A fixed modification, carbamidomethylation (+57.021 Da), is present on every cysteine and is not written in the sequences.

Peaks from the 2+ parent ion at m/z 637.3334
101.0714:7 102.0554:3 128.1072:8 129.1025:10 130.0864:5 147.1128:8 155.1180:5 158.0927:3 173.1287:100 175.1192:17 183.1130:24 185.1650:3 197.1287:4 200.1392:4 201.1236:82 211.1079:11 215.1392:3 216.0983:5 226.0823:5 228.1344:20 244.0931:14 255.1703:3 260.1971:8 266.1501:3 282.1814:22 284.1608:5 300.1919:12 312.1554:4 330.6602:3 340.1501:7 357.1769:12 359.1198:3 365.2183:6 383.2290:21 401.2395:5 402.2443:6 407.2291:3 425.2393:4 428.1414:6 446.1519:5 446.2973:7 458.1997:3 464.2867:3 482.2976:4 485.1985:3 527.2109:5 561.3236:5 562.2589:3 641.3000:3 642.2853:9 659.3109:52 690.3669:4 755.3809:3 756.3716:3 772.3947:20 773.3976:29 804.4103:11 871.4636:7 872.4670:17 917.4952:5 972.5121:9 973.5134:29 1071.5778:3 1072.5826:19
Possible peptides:
- LNEINEDSVIK (90%)
Mods: none; Calculated mass: 1272.6561 Da; Precursor mass error: -3.1 ppm; Explained intensity: 16%; Backbone bonds with an ion: 8 of 10; From protein: Ribonuclease J 1 (rnj1, Q99V09); Location: 119-129; Measured neutral mass: 1272.652 Da
Annotated peaks: 102.0554 is imm E | 129.1025 is y(1)-H2O | 130.0864 is y(1)-NH3 | 147.1128 is y(1) | 200.1392 is a(2) | 211.1079 is b(2)-NH3 | 228.1344 is b(2) | 260.1971 is y(2) | 340.1501 is b(3)-NH3 | 357.1769 is b(3) | 446.2973 is y(4) | 561.3236 is y(5) | 690.3669 is y(6) | 804.4103 is y(7) | 917.4952 is y(8)
Probable second peptide in the scan: TVVTVLPSNGER (2+, m/z 636.35): 175.1192 is y(1) | 201.1236 is b(2) | 300.1919 is b(3) | 401.2395 is b(4) | 562.2589 is y(5) | 659.3109 is y(6) | 772.3947 is y(7) | 871.4636 is y(8) | 972.5121 is y(9) | 1071.5778 is y(10)

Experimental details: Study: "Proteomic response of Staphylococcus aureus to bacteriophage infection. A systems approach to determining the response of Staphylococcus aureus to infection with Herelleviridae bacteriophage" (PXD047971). Origin (species): Staphylococcus aureus. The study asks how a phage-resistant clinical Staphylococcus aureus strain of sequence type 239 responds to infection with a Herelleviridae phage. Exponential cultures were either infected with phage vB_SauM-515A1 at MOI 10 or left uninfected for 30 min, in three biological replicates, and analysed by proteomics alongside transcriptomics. Experimental condition: strain: SA191REV (sequence type 239); material: cells; medium: LB. Proteins were proteolysed with trypsin. Spectra from Q Exactive HF.